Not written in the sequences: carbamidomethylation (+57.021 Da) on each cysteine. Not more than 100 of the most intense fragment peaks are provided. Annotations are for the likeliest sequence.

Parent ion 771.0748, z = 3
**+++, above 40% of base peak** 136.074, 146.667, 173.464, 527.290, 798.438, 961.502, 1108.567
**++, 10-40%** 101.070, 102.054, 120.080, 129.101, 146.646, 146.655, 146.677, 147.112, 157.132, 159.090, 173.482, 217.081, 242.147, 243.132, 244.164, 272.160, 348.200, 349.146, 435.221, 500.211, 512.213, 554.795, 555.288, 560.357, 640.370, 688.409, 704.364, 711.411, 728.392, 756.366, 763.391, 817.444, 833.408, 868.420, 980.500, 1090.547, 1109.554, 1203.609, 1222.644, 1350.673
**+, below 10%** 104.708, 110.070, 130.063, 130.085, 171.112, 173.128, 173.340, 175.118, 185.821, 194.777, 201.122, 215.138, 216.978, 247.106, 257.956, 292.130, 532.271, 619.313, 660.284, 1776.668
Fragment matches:
| m/z | ion |
|---|---|
| 175.118 | y1+ +R |
| 527.290 | y5+ |
| 640.370 | y6+ +L |
| 711.411 | y7+ +A |
| 798.438 | y8+ +S |
| 961.502 | y9+ +Y |
| 1090.547 | y10+ +E |
| 1203.609 | y11+ +L |
| 348.200 | b3+ +LPH |
| 560.357 | b5+ +LV |
| 688.409 | b6+ +Q |
| 817.444 | b7+ +E |
| 980.500 | b8+ +Y |
| 1108.567 | b9+ +Q |
| 554.795 | b9++ |
| 1350.673 | b11+ +LE |
| 215.138 | int(LE-CO) |
| 242.147 | int(QL) |
| 243.132 | int(LE) |
| 272.160 | int(SAL) |
| 435.221 | int(YSAL) |
| 704.364 | int(PHLVQE) |
| 101.070 | immonium Q |
| 102.054 | immonium E |
| 110.070 | immonium H |
| 136.074 | immonium Y |
Peptide call: LPHLVQEYQLEYSALPTGPR [99%]
Formula: C106H163N27O31 | Calculated mass: 2310.2008 Da | Share of listed intensity explained: 55% | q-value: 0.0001 | Neutral mass: 2310.203 Da | Stretches of unproven order: L1-H3, L4-V5, P16-P19

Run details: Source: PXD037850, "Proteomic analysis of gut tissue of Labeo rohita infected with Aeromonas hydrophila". Organism(s): Labeo rohita. Sample details: material: intestine tissue; treatment: vehicle (PBS injection); time: 48 hours post infection. Cleaved with trypsin. Spectra from Orbitrap Fusion, fragmentation method HCD.